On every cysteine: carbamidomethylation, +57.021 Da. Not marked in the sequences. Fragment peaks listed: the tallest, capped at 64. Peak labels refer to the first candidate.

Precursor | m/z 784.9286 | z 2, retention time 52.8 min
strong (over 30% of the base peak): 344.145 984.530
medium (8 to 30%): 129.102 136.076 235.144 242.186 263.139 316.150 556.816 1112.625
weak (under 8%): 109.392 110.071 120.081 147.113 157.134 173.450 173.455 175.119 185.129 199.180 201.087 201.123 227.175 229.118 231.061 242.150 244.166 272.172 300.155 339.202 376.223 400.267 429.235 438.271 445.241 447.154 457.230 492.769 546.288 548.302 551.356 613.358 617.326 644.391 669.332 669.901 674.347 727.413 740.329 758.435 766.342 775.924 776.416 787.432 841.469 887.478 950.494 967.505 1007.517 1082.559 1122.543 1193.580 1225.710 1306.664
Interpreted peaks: 175.119 y1 +R, 272.172 y2 +P, 400.267 y3 +K, 644.391 y5 +MI, 758.435 y6 +N, 887.478 y7 +E, 984.530 y8 +P, 492.769 y8++, 1112.625 y9 +K, 556.816 y9++, 1225.710 y10 +I, 613.358 y10++, 669.901 y11++ +I, 727.413 y12++ +D, 231.061 b2 +DD, 344.145 b3 +I, 457.230 b4 +I, 967.505 y8-NH3, 548.302 y9-NH3++, 316.150 a3, 429.235 a4, 775.924 precursor-H2O++, 776.416 precursor-NH3++, 199.180 II-CO internal, 201.123 DI-CO internal, 227.175 II internal, 229.118 DI internal, 242.186 IK internal
Best candidate: DDIIKPENMIKPR
Match confidence: almost certain, 99%
Close rivals: none found
Mods: none | Calculated mass: 1567.8392 Da | Cleavages seen: 11 of 12 | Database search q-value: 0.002 | Protein match: Aspartate ammonia-lyase (aspA2, A0AA86E0R0) | Termini: one end was not made by the enzyme

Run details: Organisms in this study: Sulfurospirillum multivorans and Sulfurospirillum cavolei NBRC 109482. Experimental condition: material: cells; extract: crude extract, short SDS gel cleanup. Cleaved with trypsin. Acquisition details: instrument Orbitrap Fusion, fragmentation HCD.